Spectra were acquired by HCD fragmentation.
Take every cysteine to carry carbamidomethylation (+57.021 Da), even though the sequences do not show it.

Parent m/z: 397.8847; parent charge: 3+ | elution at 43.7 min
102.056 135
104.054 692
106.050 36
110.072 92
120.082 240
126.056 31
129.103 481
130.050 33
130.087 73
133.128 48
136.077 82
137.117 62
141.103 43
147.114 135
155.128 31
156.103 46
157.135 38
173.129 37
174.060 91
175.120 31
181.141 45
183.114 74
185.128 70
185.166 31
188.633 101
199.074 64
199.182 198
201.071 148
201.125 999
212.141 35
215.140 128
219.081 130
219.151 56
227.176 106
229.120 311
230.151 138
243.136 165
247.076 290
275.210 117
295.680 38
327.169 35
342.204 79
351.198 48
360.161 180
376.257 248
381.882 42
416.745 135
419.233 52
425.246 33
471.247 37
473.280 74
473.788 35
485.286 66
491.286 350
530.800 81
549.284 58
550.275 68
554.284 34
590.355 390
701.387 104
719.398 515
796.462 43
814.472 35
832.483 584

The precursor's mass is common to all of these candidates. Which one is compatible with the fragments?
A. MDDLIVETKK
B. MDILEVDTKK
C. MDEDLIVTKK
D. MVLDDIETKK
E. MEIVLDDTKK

MDILEVDTKK (B).

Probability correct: 99%
Assignments: 147.114 -> y1 | 275.210 -> y2 | 376.257 -> y3 | 188.633 -> y3++ | 491.286 -> y4 | 590.355 -> y5 | 295.680 -> y5++ | 719.398 -> y6 | 832.483 -> y7 | 416.745 -> y7++ | 530.800 -> y9++ | 247.076 -> b2 | 360.161 -> b3 | 129.103 -> y1-H2O | 130.087 -> y1-NH3 | 701.387 -> y6-H2O | 351.198 -> y6-H2O++ | 814.472 -> y7-H2O | 219.081 -> a2 | 199.182 -> int(IL-CO) | 201.125 -> int(DI-CO) | 212.141 -> int(TK-H2O) | 215.140 -> int(LE-CO) | 227.176 -> int(IL) | 229.120 -> int(DI) | 230.151 -> int(TK) | 243.136 -> int(LE) | 342.204 -> int(DIL) | 471.247 -> int(DILE) | 102.056 -> imm. E | 104.054 -> imm. M